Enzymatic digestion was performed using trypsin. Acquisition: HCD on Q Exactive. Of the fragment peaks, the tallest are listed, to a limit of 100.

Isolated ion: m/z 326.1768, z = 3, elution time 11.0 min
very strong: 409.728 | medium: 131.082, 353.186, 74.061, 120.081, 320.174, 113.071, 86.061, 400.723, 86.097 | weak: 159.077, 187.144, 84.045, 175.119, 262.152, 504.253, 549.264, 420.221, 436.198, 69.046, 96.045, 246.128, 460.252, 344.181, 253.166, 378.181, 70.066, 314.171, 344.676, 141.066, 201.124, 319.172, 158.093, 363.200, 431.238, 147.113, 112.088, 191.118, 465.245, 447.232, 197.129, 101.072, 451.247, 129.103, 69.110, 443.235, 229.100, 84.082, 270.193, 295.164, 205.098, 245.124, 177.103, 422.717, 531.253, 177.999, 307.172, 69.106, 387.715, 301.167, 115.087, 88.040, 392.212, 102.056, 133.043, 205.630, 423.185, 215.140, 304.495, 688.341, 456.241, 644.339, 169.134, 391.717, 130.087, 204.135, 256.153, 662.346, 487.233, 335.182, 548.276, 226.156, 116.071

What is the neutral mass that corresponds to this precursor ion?
M = (m/z − 1.00728) × 3 = 975.509 Da.

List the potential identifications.
GTLREGTSR
Chance of being right: 99%

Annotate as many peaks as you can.
74.061 (imm. T) | 84.045 (imm. E-H2O) | 86.097 (imm. L/I) | 102.056 (imm. E) | 112.088 (imm. R-NH3) | 131.082 (a2) | 141.066 (b2-H2O) | 158.093 (y1-NH3) | 159.077 (b2) | 175.119 (y1) | 187.144 (internal TL-CO) | 197.129 (internal TL-H2O) | 205.630 (b4-H2O²⁺) | 215.140 (internal TL) | 245.124 (y2-NH3) | 262.152 (y2) | 270.193 (internal LR) | 307.172 (y8³⁺) | 320.174 (precursor-H2O³⁺) | 344.181 (y6-H2O²⁺) | 344.676 (y6-NH3²⁺) | 353.186 (y6²⁺) | 363.200 (y3) | 400.723 (y7-H2O²⁺) | 409.728 (y7²⁺) | 420.221 (y4) | 451.247 (y8-H2O²⁺) | 460.252 (y8²⁺) | 531.253 (y5-H2O) | 549.264 (y5) | 688.341 (y6-NH3)